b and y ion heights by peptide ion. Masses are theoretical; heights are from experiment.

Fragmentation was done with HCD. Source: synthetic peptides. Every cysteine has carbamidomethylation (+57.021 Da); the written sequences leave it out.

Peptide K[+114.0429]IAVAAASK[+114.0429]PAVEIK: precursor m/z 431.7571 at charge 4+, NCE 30
147.113 15.0 = y1
214.137 1.0 = b3^2
260.197 15.0 = y2
328.703 11.0 = y6^2
356.229 11.0 = b2
389.239 8.0 = y3
427.266 40.0 = b3
449.771 8.0 = y7^2
488.308 10.0 = y4
493.287 13.0 = y8^2
526.335 22.0 = b4
528.806 12.0 = y9^2
559.345 7.0 = y5
564.325 8.0 = y10^2
597.372 15.0 = b5
599.843 7.0 = y11^2
656.398 100.0 = y6
668.409 8.0 = b6
739.446 2.0 = b7
898.536 5.0 = y7
985.568 10.0 = y8
1056.605 4.0 = y9
1127.642 2.0 = y10
1198.679 1.0 = y11

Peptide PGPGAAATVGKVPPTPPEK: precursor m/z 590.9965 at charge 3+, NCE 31
147.113 26.0 = y1
155.081 18.0 = b2
187.108 3.0 = y3^2
373.208 3.0 = y3
380.193 7.0 = b5
383.211 48.0 = y7^2
451.230 10.0 = b6
470.261 33.0 = y4
503.788 13.0 = b12^2
522.267 12.0 = b7
571.309 4.0 = y5
623.315 9.0 = b8
651.364 4.0 = b15^2
668.361 17.0 = y6
722.383 8.0 = b9
765.414 100.0 = y7
779.405 9.0 = b10
808.954 11.0 = y17^2
837.465 24.0 = y18^2
864.483 11.0 = y8
907.500 11.0 = b11
1006.568 8.0 = b12
1049.599 4.0 = y10
1148.667 3.0 = y11

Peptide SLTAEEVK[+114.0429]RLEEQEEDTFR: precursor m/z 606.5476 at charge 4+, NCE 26
175.119 3.0 = y1
201.123 25.0 = b2
302.171 4.0 = b3
322.187 4.0 = y2
423.235 10.0 = y3
462.707 1.0 = y7^2
500.595 2.0 = b12^3
538.262 25.0 = y4
565.276 1.0 = y12^3
598.299 4.0 = y13^3
641.313 3.0 = y14^3
667.305 23.0 = y5
684.327 9.0 = y15^3
708.006 14.0 = y16^3
726.342 5.0 = y11^2
741.689 100.0 = y17^3
750.389 3.0 = b12^2
779.384 9.0 = y18^3
796.347 14.0 = y6
814.418 3.0 = b13^2
847.411 10.0 = y12^2
878.939 3.0 = b14^2
896.945 7.0 = y13^2
924.406 4.0 = y7
961.466 12.0 = y14^2
1025.987 12.0 = y15^2
1053.448 5.0 = y8
1061.506 1.0 = y16^2
1182.491 2.0 = y9

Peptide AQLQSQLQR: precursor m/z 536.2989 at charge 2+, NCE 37
175.119 22.0 = y1
200.103 100.0 = b2
303.178 12.0 = y2
313.187 11.0 = b3
416.262 12.0 = y3
544.320 10.0 = y4
631.352 57.0 = y5
759.411 45.0 = y6
872.495 63.0 = y7

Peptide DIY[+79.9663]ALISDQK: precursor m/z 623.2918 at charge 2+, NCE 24
147.113 9.0 = y1
229.118 34.0 = b2
275.171 14.0 = y2
390.198 9.0 = y3
472.148 30.0 = b3
477.230 70.0 = y4
509.236 4.0 = y8^2
543.185 39.0 = b4
565.778 8.0 = y9^2
590.314 44.0 = y5
656.269 39.0 = b5
703.398 23.0 = y6
769.353 20.0 = b6
774.436 27.0 = y7
856.385 2.0 = b7
971.412 2.0 = b8
1017.465 100.0 = y8
1099.471 2.0 = b9